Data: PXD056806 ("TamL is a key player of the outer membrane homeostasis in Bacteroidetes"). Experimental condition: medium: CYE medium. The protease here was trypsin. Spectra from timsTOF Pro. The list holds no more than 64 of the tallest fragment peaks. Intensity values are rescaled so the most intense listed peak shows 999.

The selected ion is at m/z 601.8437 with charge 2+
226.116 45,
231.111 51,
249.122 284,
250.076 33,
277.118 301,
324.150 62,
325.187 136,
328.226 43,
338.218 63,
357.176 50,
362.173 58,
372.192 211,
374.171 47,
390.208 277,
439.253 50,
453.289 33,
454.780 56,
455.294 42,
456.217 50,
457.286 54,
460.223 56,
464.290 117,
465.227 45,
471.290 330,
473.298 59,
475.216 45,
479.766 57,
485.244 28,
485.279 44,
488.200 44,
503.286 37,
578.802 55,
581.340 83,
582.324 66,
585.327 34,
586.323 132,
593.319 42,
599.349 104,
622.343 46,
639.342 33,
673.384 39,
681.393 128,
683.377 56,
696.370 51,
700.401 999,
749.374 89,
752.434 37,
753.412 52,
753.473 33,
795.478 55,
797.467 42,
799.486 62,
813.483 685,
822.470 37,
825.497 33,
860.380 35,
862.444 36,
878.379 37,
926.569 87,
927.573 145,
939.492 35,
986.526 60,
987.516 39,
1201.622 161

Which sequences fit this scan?
EFLITQPQVK (0.99)

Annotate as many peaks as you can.
471.290 y4, 599.349 y5, 700.401 y6, 813.483 y7, 926.569 y8, 277.118 b2, 390.208 b3, 503.286 b4, 582.324 y5-NH3, 683.377 y6-NH3, 795.478 y7-H2O, 454.780 y8-H2O++, 372.192 b3-H2O, 485.279 b4-H2O, 586.323 b5-H2O, 939.492 b8-H2O, 249.122 a2, 593.319 precursor-NH3++, 226.116 int. QP, 325.187 int. PQV, 328.226 int. LIT

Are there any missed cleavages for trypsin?
There are none.